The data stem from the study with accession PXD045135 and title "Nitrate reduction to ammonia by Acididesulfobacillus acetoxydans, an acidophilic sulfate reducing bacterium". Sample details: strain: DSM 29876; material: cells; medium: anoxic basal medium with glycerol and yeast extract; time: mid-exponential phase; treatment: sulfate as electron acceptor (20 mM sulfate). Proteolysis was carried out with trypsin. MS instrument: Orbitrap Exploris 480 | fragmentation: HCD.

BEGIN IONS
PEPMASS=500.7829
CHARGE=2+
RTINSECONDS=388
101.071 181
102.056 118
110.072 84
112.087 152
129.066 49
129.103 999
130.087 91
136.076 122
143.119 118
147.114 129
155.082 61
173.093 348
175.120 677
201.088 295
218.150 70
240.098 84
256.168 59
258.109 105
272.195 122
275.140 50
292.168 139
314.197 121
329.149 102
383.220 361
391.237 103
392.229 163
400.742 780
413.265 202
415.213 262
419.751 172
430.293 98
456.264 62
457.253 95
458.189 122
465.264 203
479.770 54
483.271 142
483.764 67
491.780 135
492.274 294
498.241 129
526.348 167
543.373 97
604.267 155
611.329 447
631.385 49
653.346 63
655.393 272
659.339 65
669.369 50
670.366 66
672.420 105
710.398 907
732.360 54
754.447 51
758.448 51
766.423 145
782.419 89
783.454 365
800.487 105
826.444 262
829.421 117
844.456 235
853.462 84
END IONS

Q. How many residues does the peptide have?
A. 8 amino acid residues.

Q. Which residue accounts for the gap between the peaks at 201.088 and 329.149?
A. With a residue mass of 128.059, glutamine (Q) matches the gap of 128.061.

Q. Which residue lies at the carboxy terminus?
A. Arginine (R)

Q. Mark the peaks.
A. immonium Q (101.071), immonium E (102.056), immonium R-NH3 (112.087), a2 (173.093), y1 (175.120), b2 (201.088), int. EQ-H2O (240.098), int. EQ (258.109), y4 2+ (272.195), y2-NH3 (314.197), b3 (329.149), y6-NH3 2+ (392.229), y6 2+ (400.742), y3-NH3 (413.265), y3 (430.293), y7-H2O 2+ (456.264), b4 (458.189), y7 2+ (465.264), prec-H2O 2+ (491.780), prec-NH3 2+ (492.274), y4-NH3 (526.348), y4 (543.373), y5-NH3 (655.393), y5 (672.420), y6-NH3 (783.454), y6 (800.487), b7 (826.444)

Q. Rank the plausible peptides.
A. AEQEIVRR
Conf.: very strong, 99%

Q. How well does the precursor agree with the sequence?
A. A theoretical m/z of 500.7803 puts the error at +5.1 ppm.

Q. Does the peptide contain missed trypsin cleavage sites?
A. Yes; the enzyme missed 1, after R7.